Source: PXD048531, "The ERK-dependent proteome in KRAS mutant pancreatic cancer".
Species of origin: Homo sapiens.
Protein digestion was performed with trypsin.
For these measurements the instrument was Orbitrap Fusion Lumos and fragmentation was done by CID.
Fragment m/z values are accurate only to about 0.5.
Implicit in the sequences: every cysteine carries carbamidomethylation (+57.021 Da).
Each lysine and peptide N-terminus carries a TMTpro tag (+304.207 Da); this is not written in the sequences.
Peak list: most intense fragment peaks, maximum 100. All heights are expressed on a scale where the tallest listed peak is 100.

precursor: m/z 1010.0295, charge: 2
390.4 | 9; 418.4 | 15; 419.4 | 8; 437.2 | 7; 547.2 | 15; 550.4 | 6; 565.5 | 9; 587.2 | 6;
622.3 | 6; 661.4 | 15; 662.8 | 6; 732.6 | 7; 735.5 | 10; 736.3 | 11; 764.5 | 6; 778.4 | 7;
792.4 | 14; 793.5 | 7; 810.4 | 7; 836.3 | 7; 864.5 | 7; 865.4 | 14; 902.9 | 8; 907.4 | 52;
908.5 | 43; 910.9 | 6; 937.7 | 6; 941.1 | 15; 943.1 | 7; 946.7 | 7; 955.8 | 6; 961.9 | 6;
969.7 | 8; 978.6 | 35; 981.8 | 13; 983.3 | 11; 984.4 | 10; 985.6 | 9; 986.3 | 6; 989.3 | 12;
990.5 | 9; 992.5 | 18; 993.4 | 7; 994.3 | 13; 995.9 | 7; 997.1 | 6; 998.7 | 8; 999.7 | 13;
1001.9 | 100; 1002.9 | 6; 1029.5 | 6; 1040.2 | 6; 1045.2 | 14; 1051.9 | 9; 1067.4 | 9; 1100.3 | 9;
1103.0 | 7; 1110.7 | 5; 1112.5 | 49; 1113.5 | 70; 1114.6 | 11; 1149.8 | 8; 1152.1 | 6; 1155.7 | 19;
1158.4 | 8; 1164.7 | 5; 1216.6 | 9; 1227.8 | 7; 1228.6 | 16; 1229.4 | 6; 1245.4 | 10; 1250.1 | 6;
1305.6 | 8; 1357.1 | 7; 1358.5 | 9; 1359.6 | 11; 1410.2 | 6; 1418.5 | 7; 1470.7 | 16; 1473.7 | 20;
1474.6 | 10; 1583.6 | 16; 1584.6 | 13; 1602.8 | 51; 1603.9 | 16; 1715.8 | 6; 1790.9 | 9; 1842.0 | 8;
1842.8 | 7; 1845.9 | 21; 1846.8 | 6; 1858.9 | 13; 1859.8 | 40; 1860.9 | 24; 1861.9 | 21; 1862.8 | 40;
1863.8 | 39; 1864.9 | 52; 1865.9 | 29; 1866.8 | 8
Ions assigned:
- y3 +YVR, 437.2
- y4 +L, 550.4
- y7 +SNL, 864.5
- y9 +TF, 1112.5
- b1 +I, 418.4
- b2 +E, 547.2
- b3 +N, 661.4
- b4 +M, 792.4
- b5 +D, 907.4
- b7 +TF, 1155.7
- a1, 390.4
- a4, 764.5
- p-NH3²⁺, 1001.9
- b4 13C, 793.5
Likeliest peptide: IENMDTFSNLLYVR
Posterior probability: 0.99
Elemental formula: C84[13C]7H144N20[15N]2O27S
Precursor error: -1.1 ppm
Matched intensity: 22%
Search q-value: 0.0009
Protein: Cell division cycle protein 23 homolog (CDC23, Q9UJX2)
Location: 297-310
Species: Homo sapiens
Measured neutral mass: 2018.044 Da
Order not shown by the fragments: T6-F7, S8-L10, Y12-R14